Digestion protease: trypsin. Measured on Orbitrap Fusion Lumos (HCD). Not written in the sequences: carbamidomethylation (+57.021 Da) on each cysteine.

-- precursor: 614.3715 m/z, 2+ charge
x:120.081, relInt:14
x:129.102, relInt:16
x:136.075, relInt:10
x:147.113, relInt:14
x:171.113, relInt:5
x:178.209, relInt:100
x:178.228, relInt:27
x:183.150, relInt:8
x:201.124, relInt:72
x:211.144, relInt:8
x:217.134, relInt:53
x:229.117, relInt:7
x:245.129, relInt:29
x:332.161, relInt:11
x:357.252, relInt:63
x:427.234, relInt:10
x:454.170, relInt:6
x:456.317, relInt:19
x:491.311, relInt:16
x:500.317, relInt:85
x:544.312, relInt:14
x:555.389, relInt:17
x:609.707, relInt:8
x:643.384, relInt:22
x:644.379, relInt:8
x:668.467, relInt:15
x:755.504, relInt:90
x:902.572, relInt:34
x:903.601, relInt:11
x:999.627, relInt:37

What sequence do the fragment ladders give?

For the precursor at m/z 614.3715 in charge state 2+, the neutral mass is 1226.728 Da.

From the C-terminus, the y series, with water plus one proton (19.018) as its origin:
y1 147.113: +128.095 = K
y3 357.252: +210.139 = a gap consistent with L/I + P
y4 456.317: +99.065 = V
y5 555.389: +99.072 = V
y6 668.467: +113.078 = L/I
y7 755.504: +87.037 = S
y8 902.572: +147.068 = F
y9 999.627: +97.055 = P
Interval from the last y ion to the full peptide (MH+): 228.11 = a gap consistent with D + L/I, or E + V, or M + P

Reading, N- to C-terminus: <gap 228.11>PFSLVV<gap 210.139>K (unresolved stretches are given as masses). I and L are not distinguished.

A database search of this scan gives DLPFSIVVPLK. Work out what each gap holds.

228.11: DL, 228.111 by calculation
210.139: PL, 210.137 by calculation
Total: 1226.727 Da calculated, 1226.728 Da from the precursor.

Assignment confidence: very high
Ions assigned: 755.504 = y7 | 500.317 = y9^2+ | 201.124 = a2 | 357.252 = y3 | 217.134 = internal-PF-28 | 999.627 = y9 | 902.572 = y8 | 245.129 = internal-PF | 643.384 = internal-PFSIVV | 456.317 = y4 | 555.389 = y5 | 129.102 = y1-18 | 491.311 = y9-18^2+ | 668.467 = y6 | 544.312 = internal-PFSIV | 120.081 = Imm-F | 147.113 = y1 | 332.161 = internal-PFS | 183.150 = internal-LP-28 | 211.144 = internal-LP | 229.117 = b2